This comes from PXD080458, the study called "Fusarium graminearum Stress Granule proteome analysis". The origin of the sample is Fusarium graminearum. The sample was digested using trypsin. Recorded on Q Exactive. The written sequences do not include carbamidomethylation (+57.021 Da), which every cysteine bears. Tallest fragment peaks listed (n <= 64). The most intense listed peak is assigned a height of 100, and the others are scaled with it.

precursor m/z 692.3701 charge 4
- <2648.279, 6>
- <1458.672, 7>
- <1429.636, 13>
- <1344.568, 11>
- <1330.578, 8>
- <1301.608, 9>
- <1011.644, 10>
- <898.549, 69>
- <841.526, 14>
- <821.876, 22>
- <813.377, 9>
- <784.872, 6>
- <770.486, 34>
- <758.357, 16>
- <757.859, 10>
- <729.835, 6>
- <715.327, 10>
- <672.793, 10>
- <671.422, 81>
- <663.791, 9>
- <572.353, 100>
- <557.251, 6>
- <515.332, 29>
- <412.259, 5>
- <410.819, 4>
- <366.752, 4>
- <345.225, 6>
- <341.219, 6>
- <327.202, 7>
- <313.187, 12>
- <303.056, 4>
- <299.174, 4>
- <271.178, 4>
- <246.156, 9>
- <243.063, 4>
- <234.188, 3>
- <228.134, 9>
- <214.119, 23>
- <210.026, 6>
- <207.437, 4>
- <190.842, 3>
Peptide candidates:
1. NVVDENFSHSASGIGAGLLGAVVGGLVAR, probability 99%
Modified residues: none
Formula: C120H196N36O39
Precursor mass error: +1.9 ppm
Species: Gibberella zeae
Assigned peaks:
- <2648.279, 6> ?
- <1458.672, 7> ?
- <1429.636, 13> ?
- <1344.568, 11> b13
- <1330.578, 8> ?
- <1301.608, 9> ?
- <1011.644, 10> y11
- <898.549, 69> y10
- <841.526, 14> y9
- <821.876, 22> b17^2
- <813.377, 9> ?
- <784.872, 6> ?
- <770.486, 34> y8
- <758.357, 16> b15^2 13C
- <757.859, 10> b15^2
- <729.835, 6> ?
- <715.327, 10> ?
- <672.793, 10> b13^2
- <671.422, 81> y7
- <663.791, 9> b13-H2O^2
- <572.353, 100> y6
- <557.251, 6> b5
- <515.332, 29> y5
- <412.259, 5> ?
- <410.819, 4> ?
- <366.752, 4> ?
- <345.225, 6> y3
- <341.219, 6> GLLG internal
- <327.202, 7> GAVV internal
- <313.187, 12> b3
- <303.056, 4> ?
- <299.174, 4> GIGA internal
- <271.178, 4> ?
- <246.156, 9> y2
- <243.063, 4> ?
- <234.188, 3> ?
- <228.134, 9> GIG internal
- <214.119, 23> b2
- <210.026, 6> ?
- <207.437, 4> ?
- <190.842, 3> ?